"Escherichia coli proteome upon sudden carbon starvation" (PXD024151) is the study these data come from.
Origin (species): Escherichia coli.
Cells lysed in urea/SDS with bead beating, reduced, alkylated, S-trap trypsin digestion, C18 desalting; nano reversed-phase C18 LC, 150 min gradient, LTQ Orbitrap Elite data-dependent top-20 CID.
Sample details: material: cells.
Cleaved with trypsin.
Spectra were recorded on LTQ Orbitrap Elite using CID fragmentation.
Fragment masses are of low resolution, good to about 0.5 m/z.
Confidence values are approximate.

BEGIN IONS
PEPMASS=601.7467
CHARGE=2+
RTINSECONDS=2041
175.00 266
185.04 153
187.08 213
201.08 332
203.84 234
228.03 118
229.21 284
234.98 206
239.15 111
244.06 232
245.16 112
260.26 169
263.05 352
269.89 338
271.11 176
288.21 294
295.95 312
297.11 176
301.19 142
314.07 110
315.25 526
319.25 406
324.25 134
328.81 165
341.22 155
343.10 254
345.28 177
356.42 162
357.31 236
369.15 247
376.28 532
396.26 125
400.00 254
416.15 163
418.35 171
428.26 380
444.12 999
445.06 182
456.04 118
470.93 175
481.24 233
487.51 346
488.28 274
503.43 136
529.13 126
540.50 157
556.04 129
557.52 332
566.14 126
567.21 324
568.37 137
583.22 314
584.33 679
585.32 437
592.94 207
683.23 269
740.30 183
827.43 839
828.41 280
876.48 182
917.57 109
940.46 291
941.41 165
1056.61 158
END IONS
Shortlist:
* MMISGSM[Oxidation]C[Carbamidomethyl]NR (prob. 99%)
Modified residues: oxidation on M7 and carbamidomethylation on C8 | Calculated mass: 1201.4712 Da | Matched intensity: 23% | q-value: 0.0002 | Protein match: Heat shock protein HslJ (hslJ, P52644) | Protein positions: 60-69 | Organism: Escherichia coli | Neutral mass: 1201.479 Da | Order not fixed by the main ion series: S6-N9
Fragment assignments:
  827.43 y7
  376.28 b3
  263.05 b2
  940.46 y8
  828.41 y7 iso1
  683.23 y5
  175.00 y1
  592.94 precursor-H2O^2+
  234.98 a2
  740.30 y6
  470.93 y8^2+
  941.41 y8 iso1